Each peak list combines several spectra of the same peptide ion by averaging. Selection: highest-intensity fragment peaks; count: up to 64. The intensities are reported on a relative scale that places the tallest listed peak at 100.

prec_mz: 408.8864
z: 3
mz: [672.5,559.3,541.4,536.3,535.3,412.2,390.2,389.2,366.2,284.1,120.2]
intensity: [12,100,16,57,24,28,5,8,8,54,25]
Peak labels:
| m/z | ion |
|---|---|
| 412.2 | b4+ |
| 559.3 | b5+ +F |
| 672.5 | b6+ +I |
| 535.3 | y4-H2O+ |
| 536.3 | y4-NH3+ |
| 541.4 | b5-H2O+ |
| 120.2 | imm F |
Candidates:
  KPADFIQMFK | 90%
Chemical formula: C58H89N13O14S; Calculated mass: 1223.6373 Da

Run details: The sample was obtained from Zea mays. Dissociation method: HCD. Fragment masses are of low resolution, good to about 0.5 m/z.